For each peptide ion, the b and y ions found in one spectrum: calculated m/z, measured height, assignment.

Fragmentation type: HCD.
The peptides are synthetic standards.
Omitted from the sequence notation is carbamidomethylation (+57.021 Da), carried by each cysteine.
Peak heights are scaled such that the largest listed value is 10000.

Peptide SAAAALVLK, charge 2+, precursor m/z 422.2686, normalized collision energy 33
<pre>
(147.113,1897) "y1"
(159.076,10000) "b2"
(230.114,2634) "b3"
(260.197,4121) "y2"
(301.151,387) "b4"
(307.715,84) "y6++"
(343.234,142) "y7++"
(359.265,2686) "y3"
(372.188,256) "b5"
(378.753,68) "y8++"
(472.349,1813) "y4"
(485.272,164) "b6"
(543.386,3979) "y5"
(614.424,5630) "y6"
(685.461,8560) "y7"
(756.498,568) "y8"
</pre>

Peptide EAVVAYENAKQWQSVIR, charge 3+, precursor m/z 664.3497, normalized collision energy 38
<pre>
(175.119,4734) "y1"
(201.087,10000) "b2"
(288.203,1526) "y2"
(300.155,3459) "b3"
(387.271,992) "y3"
(399.224,322) "b4"
(474.303,3872) "y4"
(522.801,1615) "y8++"
(558.320,1225) "y9++"
(602.362,3474) "y5"
(615.341,1048) "y10++"
(679.862,702) "y11++"
(695.344,192) "b12++"
(761.394,1777) "y12++"
(788.441,9097) "y6"
(796.913,1465) "y13++"
(846.447,620) "y14++"
(916.500,9658) "y7"
(1044.595,4482) "y8"
(1115.632,2456) "y9"
(1229.675,1530) "y10"
(1358.718,1060) "y11"
(1521.781,258) "y12"
</pre>

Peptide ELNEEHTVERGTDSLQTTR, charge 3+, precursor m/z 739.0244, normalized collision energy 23
<pre>
(175.119,375) "y1"
(243.134,2578) "b2"
(357.177,663) "b3"
(486.219,1769) "b4"
(567.797,2382) "y10++"
(615.262,1810) "b5"
(632.318,1787) "y11++"
(681.852,2058) "y12++"
(698.329,760) "b12++"
(705.389,4600) "y6"
(732.376,6226) "y13++"
(752.321,2126) "b6"
(755.842,7520) "b13++"
(800.906,10000) "y14++"
(865.427,4734) "y15++"
(929.948,4409) "y16++"
(986.970,8193) "y17++"
</pre>

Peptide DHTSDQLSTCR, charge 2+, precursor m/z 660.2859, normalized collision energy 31
<pre>
(175.119,362) "y1"
(253.093,10000) "b2"
(335.150,235) "y2"
(354.141,1886) "b3"
(436.197,441) "y3"
(441.173,237) "b4"
(523.229,1531) "y4"
(534.243,22) "y9++"
(556.200,609) "b5"
(573.230,108) "b10++"
(602.772,1544) "y10++"
(636.313,944) "y5"
(684.258,438) "b6"
(764.372,1923) "y6"
(797.342,357) "b7"
(879.399,1204) "y7"
(884.374,95) "b8"
(966.431,4509) "y8"
(985.422,19) "b9"
(1067.479,6548) "y9"
</pre>

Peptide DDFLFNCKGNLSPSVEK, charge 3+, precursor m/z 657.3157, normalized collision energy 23
<pre>
(147.113,74) "y1"
(231.061,920) "b2"
(276.155,88) "y2"
(280.158,173) "y5++"
(323.674,82) "y6++"
(378.130,3638) "b3"
(462.256,49) "y4"
(491.214,1283) "b4"
(529.796,161) "y10++"
(559.309,1364) "y5"
(606.261,200) "b10++"
(609.811,706) "y11++"
(638.282,311) "b5"
(646.341,1178) "y6"
(662.803,512) "b11++"
(666.832,3372) "y12++"
(706.319,150) "b12++"
(740.367,10000) "y13++"
(759.425,428) "y7"
(796.909,4468) "y14++"
(870.443,1886) "y15++"
(873.468,70) "y8"
(930.489,481) "y9"
(1211.515,242) "b10"
</pre>

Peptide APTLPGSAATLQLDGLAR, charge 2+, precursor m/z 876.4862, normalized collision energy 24
<pre>
(169.097,530) "b2"
(175.119,329) "y1"
(246.156,236) "y2"
(270.145,3416) "b3"
(359.240,48) "y3"
(383.229,5669) "b4"
(416.262,1576) "y4"
(480.282,290) "b5"
(531.289,384) "y5"
(537.303,251) "b6"
(624.335,323) "b7"
(644.373,473) "y6"
(685.375,7886) "y14++"
(695.372,557) "b8"
(741.917,1620) "y15++"
(766.409,345) "b9"
(772.431,787) "y7"
(792.441,162) "y16++"
(840.968,780) "y17++"
(885.515,576) "y8"
(980.541,197) "b11"
(986.563,825) "y9"
(1057.600,1027) "y10"
(1108.600,144) "b12"
(1128.637,727) "y11"
(1215.669,359) "y12"
(1221.684,108) "b13"
(1272.691,793) "y13"
(1336.711,282) "b14"
(1369.743,10000) "y14"
(1393.732,66) "b15"
(1482.828,229) "y15"
(1506.816,35) "b16"
(1577.853,44) "b17"
(1583.875,358) "y16"
</pre>

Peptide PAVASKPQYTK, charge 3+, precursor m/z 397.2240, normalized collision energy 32
<pre>
(147.113,1472) "y1"
(169.097,5703) "b2"
(248.160,1220) "y2"
(268.166,1550) "b3"
(318.671,1190) "y5++"
(339.203,629) "b4"
(382.719,525) "y6++"
(411.224,2131) "y3"
(426.235,853) "b5"
(461.753,2213) "y8++"
(511.287,1080) "y9++"
(539.282,726) "y4"
(546.806,653) "y10++"
(554.330,94) "b6"
(636.335,10000) "y5"
(764.430,901) "y6"
(851.462,2089) "y7"
(922.499,2932) "y8"
(1021.568,93) "y9"
</pre>